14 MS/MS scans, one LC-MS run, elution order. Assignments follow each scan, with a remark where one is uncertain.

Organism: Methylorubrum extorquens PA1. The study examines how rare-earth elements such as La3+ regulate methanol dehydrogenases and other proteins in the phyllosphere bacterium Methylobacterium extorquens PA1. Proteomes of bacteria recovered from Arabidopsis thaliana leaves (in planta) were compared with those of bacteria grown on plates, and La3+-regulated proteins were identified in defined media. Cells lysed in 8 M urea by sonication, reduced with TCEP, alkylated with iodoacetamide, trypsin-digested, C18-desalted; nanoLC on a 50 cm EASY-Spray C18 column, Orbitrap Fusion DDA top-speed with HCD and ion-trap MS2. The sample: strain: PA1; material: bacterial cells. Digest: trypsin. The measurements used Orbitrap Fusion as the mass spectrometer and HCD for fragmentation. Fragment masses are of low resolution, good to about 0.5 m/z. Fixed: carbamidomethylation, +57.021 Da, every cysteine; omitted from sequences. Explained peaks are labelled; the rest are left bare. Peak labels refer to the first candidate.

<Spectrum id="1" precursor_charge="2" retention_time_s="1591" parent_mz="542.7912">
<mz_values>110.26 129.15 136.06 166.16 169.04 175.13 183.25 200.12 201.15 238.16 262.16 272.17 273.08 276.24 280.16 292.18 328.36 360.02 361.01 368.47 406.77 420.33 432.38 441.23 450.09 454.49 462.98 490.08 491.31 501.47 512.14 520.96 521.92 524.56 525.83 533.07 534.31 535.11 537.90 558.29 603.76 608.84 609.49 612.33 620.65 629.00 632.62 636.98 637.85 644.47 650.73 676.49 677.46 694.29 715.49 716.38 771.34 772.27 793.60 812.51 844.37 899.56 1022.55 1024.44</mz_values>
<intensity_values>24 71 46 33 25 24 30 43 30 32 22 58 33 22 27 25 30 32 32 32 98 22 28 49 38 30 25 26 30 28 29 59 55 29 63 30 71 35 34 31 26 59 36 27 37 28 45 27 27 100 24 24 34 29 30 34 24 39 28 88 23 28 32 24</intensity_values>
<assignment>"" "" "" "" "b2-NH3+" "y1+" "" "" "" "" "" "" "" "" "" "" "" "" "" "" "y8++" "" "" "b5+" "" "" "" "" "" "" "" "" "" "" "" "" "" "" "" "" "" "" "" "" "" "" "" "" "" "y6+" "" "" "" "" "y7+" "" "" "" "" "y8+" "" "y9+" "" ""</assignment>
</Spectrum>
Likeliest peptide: ANSPAGAEIVR - 0.75

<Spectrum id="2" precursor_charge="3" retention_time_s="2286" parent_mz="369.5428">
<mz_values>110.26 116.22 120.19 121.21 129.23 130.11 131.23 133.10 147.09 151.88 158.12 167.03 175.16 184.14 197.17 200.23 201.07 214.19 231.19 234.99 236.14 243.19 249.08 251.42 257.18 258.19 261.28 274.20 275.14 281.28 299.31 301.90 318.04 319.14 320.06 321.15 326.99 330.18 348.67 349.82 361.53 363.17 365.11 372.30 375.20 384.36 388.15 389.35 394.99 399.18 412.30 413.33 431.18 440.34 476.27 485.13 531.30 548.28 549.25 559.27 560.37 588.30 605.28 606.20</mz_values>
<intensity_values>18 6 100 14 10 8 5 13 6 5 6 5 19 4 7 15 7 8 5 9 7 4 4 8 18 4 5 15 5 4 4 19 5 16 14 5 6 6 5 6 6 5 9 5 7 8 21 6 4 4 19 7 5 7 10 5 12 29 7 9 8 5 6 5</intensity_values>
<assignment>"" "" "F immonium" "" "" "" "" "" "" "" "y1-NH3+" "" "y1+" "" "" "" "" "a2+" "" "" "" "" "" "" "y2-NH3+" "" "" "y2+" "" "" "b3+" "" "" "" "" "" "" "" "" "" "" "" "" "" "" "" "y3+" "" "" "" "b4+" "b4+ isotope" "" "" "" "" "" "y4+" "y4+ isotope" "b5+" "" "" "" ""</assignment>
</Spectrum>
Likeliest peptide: KLGLFCNVR - 0.95
Modified residues: only the fixed ones | Molecular formula: C49H83N15O12S | Precursor mass error: -0.1 ppm | Protein's organism: Methylorubrum extorquens

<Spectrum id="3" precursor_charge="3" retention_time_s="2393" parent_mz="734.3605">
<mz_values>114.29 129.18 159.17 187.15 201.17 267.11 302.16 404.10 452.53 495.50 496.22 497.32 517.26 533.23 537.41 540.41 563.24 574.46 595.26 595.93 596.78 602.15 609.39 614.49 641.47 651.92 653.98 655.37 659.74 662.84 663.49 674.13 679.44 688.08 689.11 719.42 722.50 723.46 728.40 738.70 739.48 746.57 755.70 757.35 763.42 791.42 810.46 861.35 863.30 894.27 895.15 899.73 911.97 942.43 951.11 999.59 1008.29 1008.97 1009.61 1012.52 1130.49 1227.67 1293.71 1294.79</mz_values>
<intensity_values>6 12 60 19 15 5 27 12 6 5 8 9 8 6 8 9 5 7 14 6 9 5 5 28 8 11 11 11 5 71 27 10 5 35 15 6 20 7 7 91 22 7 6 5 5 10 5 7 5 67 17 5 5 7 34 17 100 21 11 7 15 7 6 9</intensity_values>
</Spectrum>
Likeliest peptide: none found

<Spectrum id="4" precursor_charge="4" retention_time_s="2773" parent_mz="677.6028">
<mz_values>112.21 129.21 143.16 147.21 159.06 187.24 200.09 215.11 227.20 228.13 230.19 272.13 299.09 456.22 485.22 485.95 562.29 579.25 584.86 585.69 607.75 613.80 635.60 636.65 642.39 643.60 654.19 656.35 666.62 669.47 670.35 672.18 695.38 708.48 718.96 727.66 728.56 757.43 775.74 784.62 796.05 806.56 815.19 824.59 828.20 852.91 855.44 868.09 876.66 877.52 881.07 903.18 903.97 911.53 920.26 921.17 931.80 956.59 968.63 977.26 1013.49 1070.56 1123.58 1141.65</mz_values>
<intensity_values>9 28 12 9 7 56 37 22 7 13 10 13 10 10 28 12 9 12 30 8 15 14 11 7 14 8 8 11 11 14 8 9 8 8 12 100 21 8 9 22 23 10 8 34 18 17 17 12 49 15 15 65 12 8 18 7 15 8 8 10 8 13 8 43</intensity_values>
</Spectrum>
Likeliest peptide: no peptide assigned

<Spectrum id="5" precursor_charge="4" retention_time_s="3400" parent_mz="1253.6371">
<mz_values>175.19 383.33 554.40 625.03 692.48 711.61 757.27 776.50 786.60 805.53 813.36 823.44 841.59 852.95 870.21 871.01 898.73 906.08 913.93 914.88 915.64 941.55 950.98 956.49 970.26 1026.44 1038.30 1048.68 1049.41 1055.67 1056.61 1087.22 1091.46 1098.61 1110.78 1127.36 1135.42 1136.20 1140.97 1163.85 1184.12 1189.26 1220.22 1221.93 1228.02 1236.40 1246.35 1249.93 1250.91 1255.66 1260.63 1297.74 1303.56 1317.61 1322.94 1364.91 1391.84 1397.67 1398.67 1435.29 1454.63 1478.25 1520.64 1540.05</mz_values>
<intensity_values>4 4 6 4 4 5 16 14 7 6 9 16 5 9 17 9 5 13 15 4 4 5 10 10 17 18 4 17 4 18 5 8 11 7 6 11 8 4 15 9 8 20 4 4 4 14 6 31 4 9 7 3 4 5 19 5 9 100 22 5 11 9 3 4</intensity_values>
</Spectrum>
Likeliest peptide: no confident match

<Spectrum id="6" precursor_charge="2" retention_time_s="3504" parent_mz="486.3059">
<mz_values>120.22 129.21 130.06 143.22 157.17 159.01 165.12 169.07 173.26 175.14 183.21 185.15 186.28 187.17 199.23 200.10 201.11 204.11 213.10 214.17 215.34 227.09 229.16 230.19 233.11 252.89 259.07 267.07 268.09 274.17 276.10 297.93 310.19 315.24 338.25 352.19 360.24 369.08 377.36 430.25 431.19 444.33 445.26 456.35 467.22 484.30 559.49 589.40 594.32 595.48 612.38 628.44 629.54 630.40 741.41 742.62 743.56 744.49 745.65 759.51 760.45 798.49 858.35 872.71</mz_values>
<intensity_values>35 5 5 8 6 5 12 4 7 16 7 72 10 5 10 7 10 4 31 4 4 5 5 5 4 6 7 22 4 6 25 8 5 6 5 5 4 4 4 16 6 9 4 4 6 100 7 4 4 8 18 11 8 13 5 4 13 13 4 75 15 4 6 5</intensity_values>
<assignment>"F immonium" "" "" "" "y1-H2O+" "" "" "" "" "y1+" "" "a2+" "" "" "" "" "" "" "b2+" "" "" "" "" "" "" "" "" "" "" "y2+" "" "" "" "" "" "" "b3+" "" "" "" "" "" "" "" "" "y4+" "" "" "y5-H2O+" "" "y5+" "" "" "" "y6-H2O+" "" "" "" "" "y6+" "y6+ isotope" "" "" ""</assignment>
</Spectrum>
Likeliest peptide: VLFQPIVR - 0.95
Modified residues: none | Molecular formula: C47H78N12O10 | Precursor mass error: +0.9 ppm

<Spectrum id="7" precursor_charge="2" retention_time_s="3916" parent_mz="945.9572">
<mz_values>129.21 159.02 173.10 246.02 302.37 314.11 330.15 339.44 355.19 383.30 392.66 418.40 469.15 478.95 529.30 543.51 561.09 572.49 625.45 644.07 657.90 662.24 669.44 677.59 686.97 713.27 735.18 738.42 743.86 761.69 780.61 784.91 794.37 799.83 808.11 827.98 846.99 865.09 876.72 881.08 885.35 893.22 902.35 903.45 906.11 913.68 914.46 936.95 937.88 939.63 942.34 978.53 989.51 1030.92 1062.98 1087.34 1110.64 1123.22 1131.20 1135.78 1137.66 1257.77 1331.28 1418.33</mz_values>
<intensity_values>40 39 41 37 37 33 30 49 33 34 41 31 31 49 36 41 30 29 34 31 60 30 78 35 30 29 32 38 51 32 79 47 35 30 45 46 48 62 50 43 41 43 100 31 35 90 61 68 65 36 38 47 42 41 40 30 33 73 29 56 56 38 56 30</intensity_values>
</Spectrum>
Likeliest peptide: no reliable match

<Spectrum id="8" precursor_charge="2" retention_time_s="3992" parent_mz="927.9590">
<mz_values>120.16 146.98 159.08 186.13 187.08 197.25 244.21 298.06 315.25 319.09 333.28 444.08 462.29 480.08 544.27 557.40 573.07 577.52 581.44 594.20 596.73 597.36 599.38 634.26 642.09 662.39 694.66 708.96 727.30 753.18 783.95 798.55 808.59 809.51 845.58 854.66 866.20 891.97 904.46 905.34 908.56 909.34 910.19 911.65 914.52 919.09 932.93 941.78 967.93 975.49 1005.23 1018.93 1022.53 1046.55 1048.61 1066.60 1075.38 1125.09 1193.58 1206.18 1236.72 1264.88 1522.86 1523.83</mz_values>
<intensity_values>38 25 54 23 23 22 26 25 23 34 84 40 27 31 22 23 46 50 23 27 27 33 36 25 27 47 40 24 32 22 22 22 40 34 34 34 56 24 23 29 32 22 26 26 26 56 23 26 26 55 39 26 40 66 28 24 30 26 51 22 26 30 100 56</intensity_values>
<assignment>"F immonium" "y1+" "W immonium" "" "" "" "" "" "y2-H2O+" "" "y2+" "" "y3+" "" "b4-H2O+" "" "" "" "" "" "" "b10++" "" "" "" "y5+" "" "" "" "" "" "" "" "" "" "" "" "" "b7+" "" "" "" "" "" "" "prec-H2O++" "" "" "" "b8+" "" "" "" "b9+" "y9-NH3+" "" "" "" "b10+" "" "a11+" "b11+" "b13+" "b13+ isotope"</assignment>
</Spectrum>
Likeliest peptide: ELYREVNAAFAEEWK - 0.85
Modified residues: none | Molecular formula: C85H123N21O26 | Precursor mass error: +4.7 ppm

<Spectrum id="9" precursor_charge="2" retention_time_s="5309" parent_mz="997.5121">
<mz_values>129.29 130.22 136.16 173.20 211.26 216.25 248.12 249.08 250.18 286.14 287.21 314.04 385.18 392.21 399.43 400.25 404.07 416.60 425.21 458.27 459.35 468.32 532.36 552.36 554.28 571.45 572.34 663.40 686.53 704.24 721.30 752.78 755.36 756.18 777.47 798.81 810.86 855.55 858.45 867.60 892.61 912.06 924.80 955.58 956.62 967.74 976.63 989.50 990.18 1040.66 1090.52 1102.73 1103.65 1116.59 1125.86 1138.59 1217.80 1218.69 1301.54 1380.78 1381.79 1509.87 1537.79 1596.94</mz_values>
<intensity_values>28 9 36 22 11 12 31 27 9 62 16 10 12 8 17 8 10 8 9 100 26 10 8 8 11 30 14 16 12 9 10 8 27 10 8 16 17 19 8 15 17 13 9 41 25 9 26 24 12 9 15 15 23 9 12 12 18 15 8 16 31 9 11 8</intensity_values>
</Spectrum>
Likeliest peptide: no peptide assigned

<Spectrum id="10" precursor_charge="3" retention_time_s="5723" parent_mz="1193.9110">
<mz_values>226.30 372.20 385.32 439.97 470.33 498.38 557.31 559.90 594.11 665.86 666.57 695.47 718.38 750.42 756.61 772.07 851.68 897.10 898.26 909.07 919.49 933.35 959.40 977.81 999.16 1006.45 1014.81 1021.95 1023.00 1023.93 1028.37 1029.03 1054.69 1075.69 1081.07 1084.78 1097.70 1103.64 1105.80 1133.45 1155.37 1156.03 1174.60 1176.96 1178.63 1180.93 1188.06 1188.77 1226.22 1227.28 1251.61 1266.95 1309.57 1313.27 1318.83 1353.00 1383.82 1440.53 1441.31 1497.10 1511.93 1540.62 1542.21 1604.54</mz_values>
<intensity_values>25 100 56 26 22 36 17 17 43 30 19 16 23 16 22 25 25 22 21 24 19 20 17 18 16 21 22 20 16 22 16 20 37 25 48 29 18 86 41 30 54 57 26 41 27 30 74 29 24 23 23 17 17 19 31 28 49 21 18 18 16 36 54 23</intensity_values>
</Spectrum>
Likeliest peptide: no confident match

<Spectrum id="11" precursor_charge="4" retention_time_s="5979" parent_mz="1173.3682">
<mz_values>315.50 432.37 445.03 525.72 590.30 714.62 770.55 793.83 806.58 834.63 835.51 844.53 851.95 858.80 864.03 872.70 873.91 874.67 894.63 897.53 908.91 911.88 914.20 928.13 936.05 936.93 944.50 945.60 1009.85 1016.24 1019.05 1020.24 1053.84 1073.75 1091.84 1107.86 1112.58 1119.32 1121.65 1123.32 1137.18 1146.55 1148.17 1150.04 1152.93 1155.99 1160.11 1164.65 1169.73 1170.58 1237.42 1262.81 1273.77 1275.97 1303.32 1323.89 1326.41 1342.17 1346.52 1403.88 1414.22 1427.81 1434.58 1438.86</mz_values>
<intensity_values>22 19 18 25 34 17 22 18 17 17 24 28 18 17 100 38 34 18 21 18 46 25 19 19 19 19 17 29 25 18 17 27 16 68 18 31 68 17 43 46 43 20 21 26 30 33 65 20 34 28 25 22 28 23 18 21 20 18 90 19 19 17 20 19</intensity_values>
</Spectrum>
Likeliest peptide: no reliable match

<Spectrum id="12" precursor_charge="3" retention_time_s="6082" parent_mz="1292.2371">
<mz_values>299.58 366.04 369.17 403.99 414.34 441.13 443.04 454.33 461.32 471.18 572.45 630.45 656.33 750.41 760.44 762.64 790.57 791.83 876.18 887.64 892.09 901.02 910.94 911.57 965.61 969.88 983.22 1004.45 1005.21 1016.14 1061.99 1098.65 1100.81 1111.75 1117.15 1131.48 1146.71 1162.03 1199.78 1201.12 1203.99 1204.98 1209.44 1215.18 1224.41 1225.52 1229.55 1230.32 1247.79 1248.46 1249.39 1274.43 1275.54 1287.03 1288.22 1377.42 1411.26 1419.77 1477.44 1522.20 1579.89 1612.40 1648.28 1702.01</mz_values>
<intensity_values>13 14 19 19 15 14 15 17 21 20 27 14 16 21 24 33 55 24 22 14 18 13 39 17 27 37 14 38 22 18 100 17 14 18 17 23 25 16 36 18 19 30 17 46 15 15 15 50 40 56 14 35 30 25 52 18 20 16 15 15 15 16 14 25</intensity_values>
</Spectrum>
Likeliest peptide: no peptide assigned

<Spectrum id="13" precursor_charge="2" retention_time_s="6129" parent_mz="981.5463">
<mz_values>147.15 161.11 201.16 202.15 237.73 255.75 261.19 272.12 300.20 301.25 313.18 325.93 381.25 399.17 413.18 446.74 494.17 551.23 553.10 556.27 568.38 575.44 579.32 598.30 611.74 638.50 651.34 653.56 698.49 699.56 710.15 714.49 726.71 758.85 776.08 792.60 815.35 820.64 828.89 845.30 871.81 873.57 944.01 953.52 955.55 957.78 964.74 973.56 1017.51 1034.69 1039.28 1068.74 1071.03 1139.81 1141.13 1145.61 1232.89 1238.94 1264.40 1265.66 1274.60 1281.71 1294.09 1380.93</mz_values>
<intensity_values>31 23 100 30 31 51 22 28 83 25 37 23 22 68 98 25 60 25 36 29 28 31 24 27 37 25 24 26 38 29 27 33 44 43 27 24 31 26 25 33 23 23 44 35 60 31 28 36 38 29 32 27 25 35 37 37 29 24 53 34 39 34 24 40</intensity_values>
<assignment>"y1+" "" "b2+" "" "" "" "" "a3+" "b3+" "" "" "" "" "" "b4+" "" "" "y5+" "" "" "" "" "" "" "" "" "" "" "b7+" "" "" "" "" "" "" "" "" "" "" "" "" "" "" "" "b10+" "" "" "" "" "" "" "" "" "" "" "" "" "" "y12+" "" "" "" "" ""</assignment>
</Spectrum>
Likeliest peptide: SLVIVADGTVELTLSGPYK - 0.45

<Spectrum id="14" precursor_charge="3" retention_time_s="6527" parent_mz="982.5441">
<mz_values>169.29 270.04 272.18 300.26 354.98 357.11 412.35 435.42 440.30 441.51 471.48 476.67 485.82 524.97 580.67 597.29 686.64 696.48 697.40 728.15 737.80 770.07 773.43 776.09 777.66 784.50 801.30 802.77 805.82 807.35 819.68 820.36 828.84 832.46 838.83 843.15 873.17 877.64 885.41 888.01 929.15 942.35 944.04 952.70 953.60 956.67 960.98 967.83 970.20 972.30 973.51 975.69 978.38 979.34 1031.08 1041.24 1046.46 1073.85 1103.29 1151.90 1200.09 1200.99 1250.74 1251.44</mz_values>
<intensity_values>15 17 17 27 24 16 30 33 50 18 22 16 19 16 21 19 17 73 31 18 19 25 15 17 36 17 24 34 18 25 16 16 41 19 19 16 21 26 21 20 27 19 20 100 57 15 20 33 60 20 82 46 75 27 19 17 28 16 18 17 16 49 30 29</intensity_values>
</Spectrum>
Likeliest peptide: none found